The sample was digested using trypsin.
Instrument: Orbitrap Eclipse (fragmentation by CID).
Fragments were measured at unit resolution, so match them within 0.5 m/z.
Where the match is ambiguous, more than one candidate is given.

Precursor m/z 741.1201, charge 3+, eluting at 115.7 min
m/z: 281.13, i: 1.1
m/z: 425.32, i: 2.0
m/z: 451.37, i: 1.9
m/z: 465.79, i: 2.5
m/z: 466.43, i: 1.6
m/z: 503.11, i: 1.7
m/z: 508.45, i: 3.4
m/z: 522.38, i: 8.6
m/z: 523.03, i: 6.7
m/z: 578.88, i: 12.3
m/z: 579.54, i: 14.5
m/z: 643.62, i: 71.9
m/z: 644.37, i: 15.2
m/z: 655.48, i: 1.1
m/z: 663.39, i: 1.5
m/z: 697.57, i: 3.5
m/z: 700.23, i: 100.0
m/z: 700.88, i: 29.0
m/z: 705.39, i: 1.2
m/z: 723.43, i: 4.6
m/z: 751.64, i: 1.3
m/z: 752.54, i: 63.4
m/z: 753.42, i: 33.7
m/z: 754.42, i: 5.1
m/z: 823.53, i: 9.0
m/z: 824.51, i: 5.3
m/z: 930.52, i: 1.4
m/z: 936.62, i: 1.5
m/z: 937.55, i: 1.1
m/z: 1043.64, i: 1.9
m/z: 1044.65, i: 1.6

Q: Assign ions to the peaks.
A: y1+ +K[TMTpro] 451.37; y2+ +G 508.45; y3+ +F 655.48; y4+ +P 752.54; y5+ +A 823.53; y6+ +L 936.62; b7++ 465.79; b8+ +I 1043.64; b8++ 522.38; b9++ +L 578.88; b10++ +E 643.62; b11++ +L 700.23; y4+ isotope 753.42; y5+ isotope 824.51; y6+ isotope 937.55; b8+ isotope 1044.65

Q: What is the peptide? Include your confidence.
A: [TMTpro]-AAAVLAEILELAPFGK[TMTpro], 99%